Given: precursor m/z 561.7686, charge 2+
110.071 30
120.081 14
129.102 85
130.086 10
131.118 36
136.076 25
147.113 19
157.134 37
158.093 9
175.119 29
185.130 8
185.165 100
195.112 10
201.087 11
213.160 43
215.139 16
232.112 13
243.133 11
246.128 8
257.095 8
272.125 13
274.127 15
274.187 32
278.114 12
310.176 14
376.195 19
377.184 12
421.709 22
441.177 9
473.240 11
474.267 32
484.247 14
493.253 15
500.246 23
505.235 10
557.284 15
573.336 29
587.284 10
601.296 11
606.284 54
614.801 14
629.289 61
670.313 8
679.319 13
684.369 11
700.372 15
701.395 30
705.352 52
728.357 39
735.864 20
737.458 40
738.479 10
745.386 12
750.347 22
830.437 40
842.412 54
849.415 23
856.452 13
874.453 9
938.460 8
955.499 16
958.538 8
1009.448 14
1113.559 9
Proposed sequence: LC[Carbamidomethyl]VYNYYK
Certainty: 90%
Runners-up: none found
Elemental formula: C53H75N11O14S | Mass error: +1.0 ppm | Bond coverage: 7 of 7 | Protein's organism: Homo sapiens | Order not fixed by the main ion series: none
Peak labels: 129.102 y1-H2O | 130.086 y1-NH3 | 136.076 immonium Y | 147.113 y1 | 246.128 a2 | 310.176 y2 | 473.240 y3 | 587.284 y4 | 750.347 y5 | 849.415 y6 | 1009.448 y7

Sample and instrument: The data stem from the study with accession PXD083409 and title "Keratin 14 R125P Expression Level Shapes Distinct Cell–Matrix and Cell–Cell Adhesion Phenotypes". Source species: Homo sapiens. Conditions of this sample: material: integrin adhesion complexes from keratinocytes; time: 72 h culture; extract: DTBP-crosslinked integrin adhesion complex isolation, in-gel trypsin digestion. The peptides come from proteins digested with trypsin. For these measurements the instrument was Q Exactive HF.